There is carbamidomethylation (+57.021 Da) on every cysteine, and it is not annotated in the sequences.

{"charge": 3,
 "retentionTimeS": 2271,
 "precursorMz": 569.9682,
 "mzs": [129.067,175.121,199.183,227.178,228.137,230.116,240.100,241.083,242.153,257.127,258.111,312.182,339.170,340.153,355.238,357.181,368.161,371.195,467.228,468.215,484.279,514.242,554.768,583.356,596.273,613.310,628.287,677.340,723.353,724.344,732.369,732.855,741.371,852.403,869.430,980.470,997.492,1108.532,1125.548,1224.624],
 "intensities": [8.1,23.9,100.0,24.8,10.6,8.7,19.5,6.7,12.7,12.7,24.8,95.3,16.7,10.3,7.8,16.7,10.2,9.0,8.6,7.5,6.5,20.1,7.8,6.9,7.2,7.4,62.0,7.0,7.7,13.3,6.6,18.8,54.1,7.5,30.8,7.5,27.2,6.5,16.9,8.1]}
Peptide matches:
* LLQEVQQQLNSDHR (high)
Modifications: none | Molecular formula: C71H118N24O25 | Mass error: +7.5 ppm | Explained intensity: 89% | From protein: Tektin-2 (TEKT2, Q9UIF3) | Position in protein: 164-177
Peaks accounted for: {"a2": 199.183, "y2": 312.182, "y5": 628.287, "y6": 741.371, "y7": 869.430, "y8": 997.492, "b2": 227.178, "int(QE)": 258.111, "y1": 175.121, "y4": 514.242, "int(QE-H2O)": 240.100, "y12-NH3²⁺": 732.855, "y9": 1125.548, "int(QEV)": 357.181, "int(QEV-H2O)": 339.170, "y6-NH3": 724.344, "int(QQ)": 257.127, "int(LQ)": 242.153, "int(VQ)": 228.137, "int(LQE)": 371.195, "int(QE-CO)": 230.116, "y10": 1224.624, "y9-NH3²⁺": 554.768, "b3": 355.238, "y8-NH3": 980.470, "y7-NH3": 852.403, "y11²⁺": 677.340, "b5": 583.356, "b4": 484.279, "y9-NH3": 1108.532}

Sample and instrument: Biological source: Homo sapiens. Which fragmentation method? HCD.